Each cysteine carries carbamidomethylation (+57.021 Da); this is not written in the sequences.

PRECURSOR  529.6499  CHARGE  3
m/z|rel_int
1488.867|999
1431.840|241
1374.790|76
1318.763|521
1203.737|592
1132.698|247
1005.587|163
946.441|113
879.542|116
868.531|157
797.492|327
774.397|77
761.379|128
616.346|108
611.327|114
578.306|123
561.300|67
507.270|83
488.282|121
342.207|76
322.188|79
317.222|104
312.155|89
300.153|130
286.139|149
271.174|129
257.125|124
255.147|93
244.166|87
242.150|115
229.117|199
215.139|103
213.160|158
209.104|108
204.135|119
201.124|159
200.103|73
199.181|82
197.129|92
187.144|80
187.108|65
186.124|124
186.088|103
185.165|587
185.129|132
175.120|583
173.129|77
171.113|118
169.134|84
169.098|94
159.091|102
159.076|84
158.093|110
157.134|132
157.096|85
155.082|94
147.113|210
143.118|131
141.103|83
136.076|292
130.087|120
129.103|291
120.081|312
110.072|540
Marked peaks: imm. H = 110.07, y1-H2O = 129.10, y1-NH3 = 130.09, y1 = 147.11, a2 = 185.17, y2-H2O = 186.12, y2-NH3 = 187.11, y2 = 204.14, b2 = 213.16, internal NAA = 257.13, y3 = 317.22, internal ALH = 322.19, y7-NH3++ = 342.21, y5 = 488.28, y8 = 797.49, y9 = 868.53, y10 = 1005.59, y14 = 1374.79
Interpretation: LVNAALHAPVIGNLGK - almost certain, 99%
Monoisotopic mass: 1585.9304 Da
Error: -1.6 ppm
Bond coverage: 8 of 15
Observed mass: 1585.928 Da
Order not fixed by the main ion series: L1-V2, N3-L6, P9-I11, G12-N13

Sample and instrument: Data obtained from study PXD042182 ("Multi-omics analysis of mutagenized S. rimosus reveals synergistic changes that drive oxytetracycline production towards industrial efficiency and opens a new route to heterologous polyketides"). Taxonomy: Streptomyces rimosus subsp. rimosus. enzyme=trypsin. The peptides were measured on Q Exactive HF. Charge deconvolution was applied to those fragments whose charge was readable.